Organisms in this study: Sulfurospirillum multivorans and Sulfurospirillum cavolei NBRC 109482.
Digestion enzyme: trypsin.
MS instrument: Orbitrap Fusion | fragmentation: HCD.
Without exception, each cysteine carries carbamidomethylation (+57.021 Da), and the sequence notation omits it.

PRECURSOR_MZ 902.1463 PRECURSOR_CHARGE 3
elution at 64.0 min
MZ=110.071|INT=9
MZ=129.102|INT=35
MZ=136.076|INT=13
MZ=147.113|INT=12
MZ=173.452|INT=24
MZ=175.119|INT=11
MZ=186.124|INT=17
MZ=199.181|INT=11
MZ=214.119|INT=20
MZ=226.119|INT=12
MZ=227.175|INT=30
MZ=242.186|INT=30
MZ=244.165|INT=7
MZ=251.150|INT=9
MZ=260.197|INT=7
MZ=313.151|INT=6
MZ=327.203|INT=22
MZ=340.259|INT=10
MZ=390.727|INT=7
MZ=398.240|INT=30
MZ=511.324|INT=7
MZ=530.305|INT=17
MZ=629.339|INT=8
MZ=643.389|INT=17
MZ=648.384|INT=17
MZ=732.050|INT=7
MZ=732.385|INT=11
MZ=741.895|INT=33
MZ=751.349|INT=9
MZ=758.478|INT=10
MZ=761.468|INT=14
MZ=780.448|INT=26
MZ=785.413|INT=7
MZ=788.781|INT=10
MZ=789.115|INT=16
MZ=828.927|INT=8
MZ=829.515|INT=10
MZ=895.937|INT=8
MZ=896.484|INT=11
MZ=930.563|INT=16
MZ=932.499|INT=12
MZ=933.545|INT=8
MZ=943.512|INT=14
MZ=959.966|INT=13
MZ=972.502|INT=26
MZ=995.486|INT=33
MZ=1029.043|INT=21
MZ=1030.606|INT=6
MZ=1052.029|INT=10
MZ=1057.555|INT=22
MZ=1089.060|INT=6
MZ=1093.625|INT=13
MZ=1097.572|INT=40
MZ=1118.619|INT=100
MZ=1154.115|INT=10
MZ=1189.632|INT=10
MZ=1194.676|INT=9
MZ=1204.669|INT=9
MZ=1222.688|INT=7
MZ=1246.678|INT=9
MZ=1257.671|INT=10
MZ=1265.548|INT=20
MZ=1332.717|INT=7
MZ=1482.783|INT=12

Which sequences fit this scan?
NVLAIHLSSLSSPQSLNYHIQNIR
Match confidence: 0.90

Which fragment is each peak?
175.119: y1 | 530.305: y4 | 643.389: y5 | 780.448: y6 | 390.727: y6 2+ | 943.512: y7 | 1057.555: y8 | 1257.671: y10 | 629.339: y10 2+ | 1482.783: y12 | 741.895: y12 2+ | 785.413: y13 2+ | 828.927: y14 2+ | 972.502: y17 2+ | 1029.043: y18 2+ | 1097.572: y19 2+ | 1154.115: y20 2+ | 1189.632: y21 2+ | 214.119: b2 | 327.203: b3 | 398.240: b4 | 511.324: b5 | 648.384: b6 | 761.468: b7 | 1222.688: b12 | 1089.060: y19-NH3 2+ | 1030.606: b10-H2O | 1118.619: b11-NH3 | 1204.669: b12-H2O | 186.124: a2 | 896.484: precursor-NH3 3+ | 226.119: internal PQ | 251.150: internal IH | 313.151: internal SPQ | 110.071: Imm-H | 136.076: Imm-Y

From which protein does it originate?
OmpR like DNA-binding response regulator (SMUL_1211, A0AA86AL47, Sulfurospirillum multivorans), residues 174 to 197.

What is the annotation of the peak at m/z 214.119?
Ion: b2. m/z: 214.119. Corresponds to the first 2 residues (NV), charge 1+.

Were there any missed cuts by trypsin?
None.

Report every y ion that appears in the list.
y1, y4, y5, y6, y7, y8, y10, y12, y13, y14, y17, y18, y19, y20 and y21.